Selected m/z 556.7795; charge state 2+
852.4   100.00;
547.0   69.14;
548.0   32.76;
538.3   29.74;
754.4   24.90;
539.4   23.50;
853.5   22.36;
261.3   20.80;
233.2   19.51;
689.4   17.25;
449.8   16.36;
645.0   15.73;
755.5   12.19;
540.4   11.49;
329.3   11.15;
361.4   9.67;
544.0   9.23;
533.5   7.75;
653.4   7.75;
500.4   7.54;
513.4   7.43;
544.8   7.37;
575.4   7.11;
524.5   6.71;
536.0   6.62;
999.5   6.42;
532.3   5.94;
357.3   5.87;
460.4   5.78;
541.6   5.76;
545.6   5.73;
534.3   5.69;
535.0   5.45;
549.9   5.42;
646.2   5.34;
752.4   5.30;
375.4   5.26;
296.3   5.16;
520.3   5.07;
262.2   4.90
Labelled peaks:
  233.2 a2+
  261.3 b2+
  361.4 y2+
  460.4 y3+
  500.4 y7++
  520.3 b4-H2O+
  538.3 b4+
  575.4 y4+
  653.4 b5+
  689.4 y5+
  752.4 b6+
  852.4 y6+
  853.5 y6+ iso1
  999.5 y7+
Candidates:
  IFYNDVWR - high
Molecular formula: C54H73N13O13
Backbone bonds with an ion: 6 of 7
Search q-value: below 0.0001
Neutral mass: 1111.544 Da
Order not shown by the fragments: W7-R8

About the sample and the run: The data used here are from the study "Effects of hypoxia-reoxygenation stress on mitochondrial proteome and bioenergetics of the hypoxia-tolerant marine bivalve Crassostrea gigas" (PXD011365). The sample was prepared from Magallana gigas. Sample details: material: gill mitochondria; extract: phosphoprotein-enriched mitochondrial proteins. Proteolytic enzyme: trypsin. MS2 resolution: low (0.5 m/z tolerance).